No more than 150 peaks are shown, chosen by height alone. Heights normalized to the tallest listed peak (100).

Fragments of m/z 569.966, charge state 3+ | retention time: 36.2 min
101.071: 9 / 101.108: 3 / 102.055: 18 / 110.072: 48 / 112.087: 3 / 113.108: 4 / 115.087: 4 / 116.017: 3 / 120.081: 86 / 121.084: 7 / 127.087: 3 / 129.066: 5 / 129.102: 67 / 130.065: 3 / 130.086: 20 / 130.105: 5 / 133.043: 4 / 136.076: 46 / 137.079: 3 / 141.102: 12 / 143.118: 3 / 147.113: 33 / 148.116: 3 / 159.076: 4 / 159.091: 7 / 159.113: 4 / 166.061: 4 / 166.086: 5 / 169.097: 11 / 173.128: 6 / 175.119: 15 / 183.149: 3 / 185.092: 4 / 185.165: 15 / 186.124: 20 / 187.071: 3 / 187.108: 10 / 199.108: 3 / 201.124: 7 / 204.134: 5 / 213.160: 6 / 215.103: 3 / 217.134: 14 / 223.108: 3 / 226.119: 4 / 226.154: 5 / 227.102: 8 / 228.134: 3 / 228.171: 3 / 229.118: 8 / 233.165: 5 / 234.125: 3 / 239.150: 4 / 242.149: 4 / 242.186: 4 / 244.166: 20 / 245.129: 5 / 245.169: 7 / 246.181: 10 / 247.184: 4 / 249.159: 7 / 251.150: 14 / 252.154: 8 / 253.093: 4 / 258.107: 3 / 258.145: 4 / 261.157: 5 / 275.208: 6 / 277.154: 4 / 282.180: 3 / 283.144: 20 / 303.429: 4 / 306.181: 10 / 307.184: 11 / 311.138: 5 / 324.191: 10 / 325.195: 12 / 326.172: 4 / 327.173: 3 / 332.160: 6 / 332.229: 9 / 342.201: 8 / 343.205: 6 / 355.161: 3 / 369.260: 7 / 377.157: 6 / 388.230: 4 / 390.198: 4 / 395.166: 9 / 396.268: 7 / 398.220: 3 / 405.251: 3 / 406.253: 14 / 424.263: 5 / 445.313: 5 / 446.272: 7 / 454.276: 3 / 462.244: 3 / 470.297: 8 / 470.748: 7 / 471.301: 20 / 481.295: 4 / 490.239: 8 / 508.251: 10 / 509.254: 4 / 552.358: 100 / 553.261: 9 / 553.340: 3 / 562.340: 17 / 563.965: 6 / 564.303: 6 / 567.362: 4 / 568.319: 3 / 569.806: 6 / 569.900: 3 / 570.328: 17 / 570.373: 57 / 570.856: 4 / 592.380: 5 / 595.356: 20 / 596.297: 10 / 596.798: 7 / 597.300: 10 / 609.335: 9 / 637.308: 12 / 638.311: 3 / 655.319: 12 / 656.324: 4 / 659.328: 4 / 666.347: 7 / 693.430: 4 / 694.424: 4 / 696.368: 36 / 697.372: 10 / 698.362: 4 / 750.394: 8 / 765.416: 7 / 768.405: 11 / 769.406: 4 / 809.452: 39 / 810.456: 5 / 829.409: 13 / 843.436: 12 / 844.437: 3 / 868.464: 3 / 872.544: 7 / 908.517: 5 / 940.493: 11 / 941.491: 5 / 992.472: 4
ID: EQHLFLPFSYK(cam)NK
Probability correct: 90%
Alternative assignments: none
Mods: carbamidomethylation on K11; Calculated monoisotopic mass: 1706.8780 Da; Matched intensity: 38%; Cleavages seen: 11 of 12; Source protein: Apolipoprotein B-100 (APOB, P04114); Residues: 263-275; Protein's organism: Homo sapiens; Measured neutral mass: 1706.876 Da; Stretches of unproven order: E1-Q2
Peaks accounted for:
ion	m/z
y1	147.113
y2	261.157
y3	446.272
y4	609.335
y5	696.368
y6	843.436
y7	940.493
y7++	470.748
b2	258.107
b3	395.166
b4	508.251
b5	655.319
b6	768.405
y1-H2O	129.102
y1-NH3	130.086
b3-H2O	377.157
b4-H2O	490.239
b5-H2O	637.308
b6-H2O	750.394
a1	102.055
p-H2O+++	563.965
int PFS	332.160
int HLF	398.220
imm. Q	101.071
imm. K	101.108
imm. H	110.072
imm. F	120.081
imm. Y	136.076
imm. F M+1	121.084
y1-H2O M+1	130.105
imm. Y M+1	137.079
y1 M+1	148.116
b4 M+1	509.254
p-H2O+++ M+1	564.303
b5-H2O M+1	638.311
b5 M+1	656.324
y5 M+1	697.372
b6 M+1	769.406
y6 M+1	844.437
y7 M+1	941.491

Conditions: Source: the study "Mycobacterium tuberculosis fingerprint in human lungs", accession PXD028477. The study's record names Homo sapiens and Mycobacterium tuberculosis H37Rv. Conditions of this sample: material: exhaled breath condensate; extract: total protein, trypsin digest. Digestion enzyme: trypsin. The experiment used Q Exactive HF-X as its mass spectrometer.